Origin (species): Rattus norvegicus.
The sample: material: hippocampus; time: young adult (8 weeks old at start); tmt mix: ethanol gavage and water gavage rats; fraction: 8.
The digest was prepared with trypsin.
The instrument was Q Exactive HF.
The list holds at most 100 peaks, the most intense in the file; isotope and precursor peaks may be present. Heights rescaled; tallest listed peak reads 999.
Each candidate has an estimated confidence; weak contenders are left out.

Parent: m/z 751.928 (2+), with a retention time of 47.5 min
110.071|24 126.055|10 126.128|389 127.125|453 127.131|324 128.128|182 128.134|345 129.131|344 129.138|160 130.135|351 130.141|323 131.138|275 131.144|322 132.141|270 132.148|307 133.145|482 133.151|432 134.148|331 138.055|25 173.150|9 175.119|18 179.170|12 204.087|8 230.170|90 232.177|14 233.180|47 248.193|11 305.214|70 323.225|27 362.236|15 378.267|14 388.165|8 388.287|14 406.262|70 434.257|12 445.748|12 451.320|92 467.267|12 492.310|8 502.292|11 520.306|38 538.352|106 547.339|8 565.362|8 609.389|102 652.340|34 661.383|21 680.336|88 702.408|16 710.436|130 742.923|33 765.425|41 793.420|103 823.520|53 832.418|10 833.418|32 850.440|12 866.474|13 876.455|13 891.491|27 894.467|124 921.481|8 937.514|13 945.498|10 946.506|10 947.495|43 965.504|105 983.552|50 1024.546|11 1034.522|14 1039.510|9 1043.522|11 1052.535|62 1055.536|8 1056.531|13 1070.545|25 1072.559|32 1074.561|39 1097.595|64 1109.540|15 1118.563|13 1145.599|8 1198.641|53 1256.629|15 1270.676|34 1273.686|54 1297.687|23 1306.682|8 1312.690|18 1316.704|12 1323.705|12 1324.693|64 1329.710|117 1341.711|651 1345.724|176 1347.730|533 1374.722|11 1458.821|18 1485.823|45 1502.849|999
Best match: [TMTpro]-TNC[Carbamidomethyl]LTASK[TMTpro]
Posterior probability: 99%
Calculated mass: 1501.8420 Da
Backbone bonds with an ion: 7 of 7
Organism: Rattus norvegicus
Cleavage: one end was not made by the enzyme
Peak identities:
- 126.128: reporter
- 127.125: reporter
- 127.131: reporter
- 128.128: reporter
- 128.134: reporter
- 129.131: reporter
- 129.138: reporter
- 130.135: reporter
- 130.141: reporter
- 131.138: reporter
- 131.144: reporter
- 132.141: reporter
- 132.148: reporter
- 133.145: reporter
- 133.151: reporter
- 134.148: reporter
- 305.214: tag ion
- 378.267: a1
- 388.165: int. NC[Carbamidomethyl]L
- 406.262: b1
- 451.320: y1
- 492.310: a2
- 502.292: b2-H2O
- 520.306: b2
- 538.352: y2
- 609.389: y3
- 652.340: a3
- 680.336: b3
- 710.436: y4
- 742.923: parent-H2O^2+
- 765.425: a4
- 793.420: b4
- 823.520: y5
- 866.474: a5
- 876.455: b5-H2O
- 894.467: b5
- 937.514: a6
- 947.495: b6-H2O
- 965.504: b6
- 983.552: y6
- 1024.546: a7
- 1034.522: b7-H2O
- 1052.535: b7
- 1097.595: y7
- 1502.849: parent